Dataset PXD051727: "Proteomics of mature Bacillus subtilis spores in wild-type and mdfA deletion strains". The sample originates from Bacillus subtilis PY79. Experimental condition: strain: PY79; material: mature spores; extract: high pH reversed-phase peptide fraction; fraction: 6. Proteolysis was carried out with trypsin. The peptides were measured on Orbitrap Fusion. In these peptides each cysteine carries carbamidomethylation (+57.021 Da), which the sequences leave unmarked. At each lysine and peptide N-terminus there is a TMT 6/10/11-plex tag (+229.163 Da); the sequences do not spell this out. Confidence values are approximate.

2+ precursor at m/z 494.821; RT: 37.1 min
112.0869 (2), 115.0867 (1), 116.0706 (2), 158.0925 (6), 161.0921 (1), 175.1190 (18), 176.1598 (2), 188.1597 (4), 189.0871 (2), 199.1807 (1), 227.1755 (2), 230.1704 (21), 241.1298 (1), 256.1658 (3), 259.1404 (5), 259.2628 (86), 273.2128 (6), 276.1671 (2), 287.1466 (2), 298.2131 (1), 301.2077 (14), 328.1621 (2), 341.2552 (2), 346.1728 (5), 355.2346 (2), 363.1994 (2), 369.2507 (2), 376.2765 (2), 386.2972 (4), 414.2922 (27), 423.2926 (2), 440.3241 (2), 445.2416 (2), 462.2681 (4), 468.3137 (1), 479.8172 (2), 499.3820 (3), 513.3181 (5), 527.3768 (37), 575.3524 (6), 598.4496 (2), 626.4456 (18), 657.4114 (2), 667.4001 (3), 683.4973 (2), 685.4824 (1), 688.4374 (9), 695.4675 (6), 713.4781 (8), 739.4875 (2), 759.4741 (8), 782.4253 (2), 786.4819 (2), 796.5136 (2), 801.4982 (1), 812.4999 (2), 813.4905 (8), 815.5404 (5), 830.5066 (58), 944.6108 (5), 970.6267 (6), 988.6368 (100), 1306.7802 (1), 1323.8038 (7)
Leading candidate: AIIVSTR
Probability correct: 0.99
Calculated monoisotopic mass: 987.6280 Da
Matched intensity: 56%
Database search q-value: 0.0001
Species: Bacillus subtilis
Observed mass: 987.627 Da
Stretches of unproven order: none
Annotated peaks:
Imm-R-NH3: 112.0869
y1-NH3: 158.0925
y1: 175.1190
tag ion: 230.1704
y2-NH3: 259.1404
a1: 273.2128
y2: 276.1671
b1: 301.2077
y3-NH3: 346.1728
y3: 363.1994
a2: 386.2972
b2: 414.2922
y4-NH3: 445.2416
y4: 462.2681
a3: 499.3820
b3: 527.3768
y5: 575.3524
a4: 598.4496
b4: 626.4456
a5: 685.4824
y6: 688.4374
b5-H2O: 695.4675
b5: 713.4781
b6-H2O: 796.5136
prec: 988.6368